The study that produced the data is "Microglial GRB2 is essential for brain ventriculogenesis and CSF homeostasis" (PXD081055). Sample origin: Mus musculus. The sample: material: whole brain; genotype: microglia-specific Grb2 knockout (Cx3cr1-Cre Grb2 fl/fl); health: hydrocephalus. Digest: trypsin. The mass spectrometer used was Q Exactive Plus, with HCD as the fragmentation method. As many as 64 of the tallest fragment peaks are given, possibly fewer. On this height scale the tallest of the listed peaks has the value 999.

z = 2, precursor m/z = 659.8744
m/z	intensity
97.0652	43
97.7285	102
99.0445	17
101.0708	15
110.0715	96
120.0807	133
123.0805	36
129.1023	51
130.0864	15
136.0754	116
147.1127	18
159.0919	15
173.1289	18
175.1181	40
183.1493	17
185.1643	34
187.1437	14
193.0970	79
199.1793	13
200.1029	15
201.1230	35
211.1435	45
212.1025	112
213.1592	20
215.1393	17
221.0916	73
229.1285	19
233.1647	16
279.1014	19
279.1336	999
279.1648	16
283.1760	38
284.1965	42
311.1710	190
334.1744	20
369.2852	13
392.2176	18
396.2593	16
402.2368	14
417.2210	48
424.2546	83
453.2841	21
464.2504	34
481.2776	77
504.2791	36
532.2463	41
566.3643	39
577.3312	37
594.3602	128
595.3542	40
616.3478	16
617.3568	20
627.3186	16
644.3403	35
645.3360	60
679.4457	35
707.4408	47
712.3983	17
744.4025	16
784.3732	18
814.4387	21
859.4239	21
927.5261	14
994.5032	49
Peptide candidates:
#1 GYLPNVLGIIPY	99%
Chemical formula: C65H99N13O16
Precursor error: +0.7 ppm
Backbone bonds with an ion: 6 of 11
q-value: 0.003
Source protein: Mitochondrial adenyl nucleotide antiporter SLC25A23 (Slc25a23, Q6GQS1)
Protein positions: 336-347
Taxon: Mus musculus
Observed mass: 1317.734 Da
Termini: one end was not made by the enzyme
Residues whose order the peaks leave open: G1-Y2, P4-V6, L7-G8, P11-Y12
Identified fragments: 279.1336 is y2, 311.1710 is internal PNV, 594.3602 is internal PNVLGI, 136.0754 is imm. Y, 424.2546 is internal LPNV, 193.0970 is a2, 481.2776 is internal PNVLG, 221.0916 is b2, 284.1965 is internal LGI, 644.3403 is b6, 814.4387 is b8, 334.1744 is b3, 392.2176 is y3, 627.3186 is b6-NH3, 616.3478 is a6, 927.5261 is b9